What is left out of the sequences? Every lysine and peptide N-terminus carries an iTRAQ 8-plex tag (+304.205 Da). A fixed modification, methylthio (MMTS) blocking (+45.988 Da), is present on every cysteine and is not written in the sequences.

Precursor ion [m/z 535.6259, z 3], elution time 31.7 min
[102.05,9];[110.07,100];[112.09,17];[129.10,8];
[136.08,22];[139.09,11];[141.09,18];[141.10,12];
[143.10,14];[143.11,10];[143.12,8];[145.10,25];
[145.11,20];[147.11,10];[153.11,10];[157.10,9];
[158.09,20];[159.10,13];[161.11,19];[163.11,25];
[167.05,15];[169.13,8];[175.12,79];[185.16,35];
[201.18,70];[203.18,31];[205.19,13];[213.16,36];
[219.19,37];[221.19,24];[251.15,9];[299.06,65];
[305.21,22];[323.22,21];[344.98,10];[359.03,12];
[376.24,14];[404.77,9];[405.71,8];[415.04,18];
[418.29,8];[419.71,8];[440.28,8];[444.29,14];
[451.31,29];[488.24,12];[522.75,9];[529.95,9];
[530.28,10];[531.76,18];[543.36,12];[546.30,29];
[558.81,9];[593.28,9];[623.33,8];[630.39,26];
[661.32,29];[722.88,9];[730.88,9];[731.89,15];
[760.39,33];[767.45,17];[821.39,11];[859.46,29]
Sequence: CRVEHSVVGIR (firm, 99%)
Chemical formula: C60[13C]7H117N22[15N]O18S2 | Bond coverage: 5 of 10 | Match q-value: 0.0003 | Precursor neutral mass: 1603.856 Da
What each peak is: 102.05 is imm(E); 110.07 is imm(H); 112.09 is imm(R-NH3); 158.09 is y1-NH3; 175.12 is y1; 305.21 is intact tag; 419.71 is b4++; 444.29 is y4; 488.24 is b5++; 522.75 is b6-H2O++; 529.95 is p-NH3+++; 530.28 is p-NH3+++ iso1; 531.76 is b6++; 543.36 is y5; 593.28 is b2-NH3; 630.39 is y6; 767.45 is y7; 821.39 is b4-NH3

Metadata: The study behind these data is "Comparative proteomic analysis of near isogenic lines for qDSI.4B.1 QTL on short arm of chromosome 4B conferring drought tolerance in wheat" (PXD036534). The sample material stems from Triticum aestivum. Sample conditions: strain: near-isogenic line pair qDSI.4B.1-8; material: flag leaf; time: 7 days after anthesis; fraction: 8. Proteins were proteolysed with trypsin. Recorded on Q Exactive HF.